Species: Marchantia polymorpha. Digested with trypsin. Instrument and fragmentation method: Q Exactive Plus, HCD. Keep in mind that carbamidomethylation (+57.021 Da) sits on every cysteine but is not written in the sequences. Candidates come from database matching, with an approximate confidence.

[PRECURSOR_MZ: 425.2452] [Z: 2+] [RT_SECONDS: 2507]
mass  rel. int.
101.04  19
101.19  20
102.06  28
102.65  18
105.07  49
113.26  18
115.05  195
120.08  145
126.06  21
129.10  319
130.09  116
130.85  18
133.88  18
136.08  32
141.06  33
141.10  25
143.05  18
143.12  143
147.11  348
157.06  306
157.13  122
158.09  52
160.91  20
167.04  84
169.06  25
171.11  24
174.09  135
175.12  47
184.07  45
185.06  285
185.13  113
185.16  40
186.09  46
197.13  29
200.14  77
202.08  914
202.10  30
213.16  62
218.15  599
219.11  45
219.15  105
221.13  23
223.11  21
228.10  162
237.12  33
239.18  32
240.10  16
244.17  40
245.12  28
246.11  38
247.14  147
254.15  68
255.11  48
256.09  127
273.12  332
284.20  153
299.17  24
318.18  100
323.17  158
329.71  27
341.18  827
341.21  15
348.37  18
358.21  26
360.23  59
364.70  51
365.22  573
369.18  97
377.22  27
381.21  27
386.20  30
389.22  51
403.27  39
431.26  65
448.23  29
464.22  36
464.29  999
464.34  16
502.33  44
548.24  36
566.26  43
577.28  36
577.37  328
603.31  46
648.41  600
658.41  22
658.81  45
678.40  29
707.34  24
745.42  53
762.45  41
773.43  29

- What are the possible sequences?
  1. SNAIVFAK	99%

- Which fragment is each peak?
  y1 147.11, y2 218.15, y3 365.22, y4 464.29, y5 577.37, y6 648.41, y7 762.45, b2 202.08, b3 273.12, b4 386.20, y1-H2O 129.10, y1-NH3 130.09, y2-H2O 200.14, y7-NH3 745.42, b2-H2O 184.07, b2-NH3 185.06, b3-H2O 255.11, b3-NH3 256.09, b4-NH3 369.18, a2 174.09, a3 245.12, a4 358.21, int(AI-CO) 157.13, int(NA-CO) 158.09, int(AI) 185.13, int(IV-CO) 185.16, int(NA) 186.09, int(IV) 213.16, int(FA) 219.11, int(VF-CO) 219.15, int(VF) 247.14, int(AIV) 284.20, int(NAI) 299.17, int(VFA) 318.18, int(IVF) 360.23, int(AIVF) 431.26, F immonium 120.08

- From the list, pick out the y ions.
  y1, y2, y3, y4, y5, y6 and y7.

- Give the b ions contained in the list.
  b2, b3 and b4.